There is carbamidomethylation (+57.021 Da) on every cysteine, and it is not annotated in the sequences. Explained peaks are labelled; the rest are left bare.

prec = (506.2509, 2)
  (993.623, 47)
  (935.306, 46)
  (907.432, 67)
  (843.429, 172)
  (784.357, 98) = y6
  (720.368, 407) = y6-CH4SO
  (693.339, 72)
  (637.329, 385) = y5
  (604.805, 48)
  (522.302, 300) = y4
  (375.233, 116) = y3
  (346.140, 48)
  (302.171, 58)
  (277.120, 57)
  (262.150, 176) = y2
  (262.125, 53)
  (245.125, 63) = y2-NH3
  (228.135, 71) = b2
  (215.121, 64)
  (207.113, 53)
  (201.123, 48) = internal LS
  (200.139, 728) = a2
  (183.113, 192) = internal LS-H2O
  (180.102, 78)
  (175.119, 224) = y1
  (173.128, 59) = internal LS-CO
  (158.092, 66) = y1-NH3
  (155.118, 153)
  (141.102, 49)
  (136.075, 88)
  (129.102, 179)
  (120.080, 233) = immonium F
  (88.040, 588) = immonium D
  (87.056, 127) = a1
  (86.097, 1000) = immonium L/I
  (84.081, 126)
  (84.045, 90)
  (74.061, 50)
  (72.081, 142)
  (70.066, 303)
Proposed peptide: NLM[Oxidation]DFLSR (99%)
Modifications: oxidation on M3; Chemical formula: C43H70N12O14S; Monoisotopic mass: 1010.4855 Da; Mass error: +1.7 ppm; Matched intensity: 70%; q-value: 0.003; Source protein: Apolipoprotein A-II (Apoa2, P04638); Cleavage: one end was not made by the enzyme

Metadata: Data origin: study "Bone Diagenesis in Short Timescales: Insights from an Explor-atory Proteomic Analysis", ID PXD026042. Organism(s): Rattus rattus. Experimental condition: material: limb bone; extract: acid-insoluble guanidine hydrochloride extract. The protease used was trypsin. Acquisition instrument: Q Exactive HF.